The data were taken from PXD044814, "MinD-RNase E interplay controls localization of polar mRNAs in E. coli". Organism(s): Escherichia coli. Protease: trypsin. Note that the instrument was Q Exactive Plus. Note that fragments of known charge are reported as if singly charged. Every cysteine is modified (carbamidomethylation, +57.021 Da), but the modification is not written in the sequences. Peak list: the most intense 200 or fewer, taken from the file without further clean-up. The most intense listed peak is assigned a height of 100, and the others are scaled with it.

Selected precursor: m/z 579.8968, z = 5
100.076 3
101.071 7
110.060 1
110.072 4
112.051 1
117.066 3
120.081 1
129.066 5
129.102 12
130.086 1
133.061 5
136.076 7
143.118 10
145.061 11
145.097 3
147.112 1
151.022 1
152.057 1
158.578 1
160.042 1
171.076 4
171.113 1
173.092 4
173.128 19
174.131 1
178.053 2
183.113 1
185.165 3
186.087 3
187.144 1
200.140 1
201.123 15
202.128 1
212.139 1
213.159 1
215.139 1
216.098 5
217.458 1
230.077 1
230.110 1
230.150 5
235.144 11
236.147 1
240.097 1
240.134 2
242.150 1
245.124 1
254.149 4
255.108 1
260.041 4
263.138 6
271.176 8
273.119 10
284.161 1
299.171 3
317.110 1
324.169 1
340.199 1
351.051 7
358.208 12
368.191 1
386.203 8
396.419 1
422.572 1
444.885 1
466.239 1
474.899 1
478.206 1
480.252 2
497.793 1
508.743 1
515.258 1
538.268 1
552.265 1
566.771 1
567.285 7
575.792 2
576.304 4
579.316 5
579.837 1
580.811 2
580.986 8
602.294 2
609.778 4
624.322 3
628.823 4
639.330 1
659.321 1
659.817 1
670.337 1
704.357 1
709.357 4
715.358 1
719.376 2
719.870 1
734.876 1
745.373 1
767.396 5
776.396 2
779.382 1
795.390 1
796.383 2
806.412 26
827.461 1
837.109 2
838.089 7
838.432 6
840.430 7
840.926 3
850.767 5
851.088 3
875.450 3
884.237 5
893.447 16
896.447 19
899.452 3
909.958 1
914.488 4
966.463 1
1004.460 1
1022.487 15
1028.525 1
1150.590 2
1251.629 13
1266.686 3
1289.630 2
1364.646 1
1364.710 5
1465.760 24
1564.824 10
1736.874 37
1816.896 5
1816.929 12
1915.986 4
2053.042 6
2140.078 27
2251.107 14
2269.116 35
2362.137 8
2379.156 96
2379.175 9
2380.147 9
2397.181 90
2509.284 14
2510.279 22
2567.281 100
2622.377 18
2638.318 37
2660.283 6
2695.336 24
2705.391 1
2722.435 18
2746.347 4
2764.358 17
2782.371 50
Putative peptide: ISGAGIQESHVHDVTITKESPNYRLGS
Estimated probability: 99%
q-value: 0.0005 | Species: Escherichia coli
Labelled peaks:
101.071	imm. Q
110.072	imm. H
129.066	int. GA
136.076	imm. Y
143.118	int. GI-CO
145.061	y2-H2O
171.113	int. GI
173.128	a2
174.131	a2 isotope
183.113	b2-H2O
186.087	int. GAG
187.144	int. TI-CO
201.123	b2
202.128	b2 isotope
215.139	int. TI
216.098	int. SGA
230.150	a3
240.134	b3-H2O
242.150	int. IQ
273.119	int. SGAG
299.171	int. GIQ
324.169	int. SHV
358.208	a5
368.191	b5-H2O
386.203	b5
567.285	y10-NH3 2+
575.792	y10 2+
639.330	y17 3+
709.357	y6
806.412	y7
840.430	y15 2+
840.926	y15 2+ isotope
893.447	y8
1022.487	y9
1150.590	y10
1251.629	y11
1364.710	y12
1465.760	y13
1564.824	y14
1816.929	y16
1915.986	y17
2053.042	y18
2140.078	y19
2251.107	y20-H2O
2269.116	y20
2379.175	y21-H2O
2397.181	y21
2567.281	y23
2638.318	y24
2695.336	y25
2764.358	y26-H2O
2782.371	y26